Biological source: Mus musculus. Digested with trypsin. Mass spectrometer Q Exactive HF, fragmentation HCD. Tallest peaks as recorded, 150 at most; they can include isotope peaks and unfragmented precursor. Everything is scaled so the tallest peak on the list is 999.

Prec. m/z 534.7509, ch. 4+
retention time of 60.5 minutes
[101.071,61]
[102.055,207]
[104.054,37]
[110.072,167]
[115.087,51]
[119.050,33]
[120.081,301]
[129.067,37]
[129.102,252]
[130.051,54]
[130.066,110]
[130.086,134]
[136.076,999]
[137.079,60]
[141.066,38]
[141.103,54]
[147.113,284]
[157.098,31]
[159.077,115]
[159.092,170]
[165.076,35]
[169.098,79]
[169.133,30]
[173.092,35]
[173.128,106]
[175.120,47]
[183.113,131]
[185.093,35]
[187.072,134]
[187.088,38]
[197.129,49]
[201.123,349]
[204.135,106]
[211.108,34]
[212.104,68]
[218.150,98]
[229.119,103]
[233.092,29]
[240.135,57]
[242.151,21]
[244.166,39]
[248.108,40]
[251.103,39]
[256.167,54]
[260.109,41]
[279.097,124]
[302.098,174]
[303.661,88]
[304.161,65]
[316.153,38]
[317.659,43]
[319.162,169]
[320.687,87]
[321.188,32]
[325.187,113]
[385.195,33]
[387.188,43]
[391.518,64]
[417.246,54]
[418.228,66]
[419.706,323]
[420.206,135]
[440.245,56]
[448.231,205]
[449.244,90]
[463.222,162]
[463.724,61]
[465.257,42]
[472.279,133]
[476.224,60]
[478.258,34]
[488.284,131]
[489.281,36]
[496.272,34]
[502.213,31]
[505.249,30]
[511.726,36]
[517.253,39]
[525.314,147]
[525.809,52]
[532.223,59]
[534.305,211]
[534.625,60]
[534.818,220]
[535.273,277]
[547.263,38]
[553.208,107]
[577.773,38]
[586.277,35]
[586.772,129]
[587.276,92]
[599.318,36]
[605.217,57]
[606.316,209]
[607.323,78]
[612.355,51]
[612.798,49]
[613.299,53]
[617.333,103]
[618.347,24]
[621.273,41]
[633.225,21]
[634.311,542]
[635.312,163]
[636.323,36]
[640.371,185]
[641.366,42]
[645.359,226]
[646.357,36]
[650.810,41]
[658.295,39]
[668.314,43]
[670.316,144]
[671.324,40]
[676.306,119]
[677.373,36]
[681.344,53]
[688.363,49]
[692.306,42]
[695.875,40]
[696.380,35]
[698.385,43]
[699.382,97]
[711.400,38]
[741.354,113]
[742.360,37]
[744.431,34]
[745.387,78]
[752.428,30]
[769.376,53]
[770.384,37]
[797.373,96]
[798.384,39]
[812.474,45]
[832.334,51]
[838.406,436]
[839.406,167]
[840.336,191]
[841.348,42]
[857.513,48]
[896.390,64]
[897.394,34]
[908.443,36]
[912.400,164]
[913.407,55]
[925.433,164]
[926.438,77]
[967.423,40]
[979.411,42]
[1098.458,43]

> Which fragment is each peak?
101.071 is int AG-CO, 102.055 is immonium E, 110.072 is immonium H, 120.081 is immonium F, 129.067 is int AG, 129.102 is y1-H2O+, 130.086 is y1-NH3+, 136.076 is immonium Y, 137.079 is immonium Y isotope, 141.103 is int PA-CO, 147.113 is y1+, 157.098 is int SP-CO, 159.077 is int DA-CO, 159.092 is immonium W, 169.098 is int PA, 185.093 is int SP, 187.072 is int DA, 201.123 is y2-NH3+, 218.150 is y2+, 229.119 is int DL, 251.103 is int YD-CO, 279.097 is int YD, 302.098 is int DAD, 316.153 is int DLS, 317.659 is b5++, 387.188 is int ADLS, 419.706 is y8++, 420.206 is y8++ isotope, 448.231 is b4+, 463.222 is y9++, 463.724 is y9++ isotope, 606.316 is a5+, 607.323 is a5+ isotope, 612.798 is y12++, 613.299 is y5+, 634.311 is b5+, 635.312 is b5+ isotope, 670.316 is y6+, 671.324 is y6+ isotope, 741.354 is y7+, 742.360 is y7+ isotope, 769.376 is a6+, 770.384 is a6+ isotope, 797.373 is b6+, 838.406 is y8+, 839.406 is y8+ isotope, 912.400 is b7+, 913.407 is b7+ isotope, 925.433 is y9+, 926.438 is y9+ isotope, 1098.458 is b9+

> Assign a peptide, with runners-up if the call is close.
- RFSGWYDADLSPAGHEEAK: firm, 99%

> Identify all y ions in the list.
y1, y2, y5, y6, y7, y8, y9 and y12.

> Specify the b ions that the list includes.
b4, b5, b6, b7 and b9.

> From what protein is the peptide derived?
Phosphoglycerate mutase 1 (Pgam1, Q9DBJ1), residues 21 to 39.

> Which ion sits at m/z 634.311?
The ion b5+ gives the peak at m/z 634.311; it corresponds to the first 5 residues (RFSGW), charge 1+.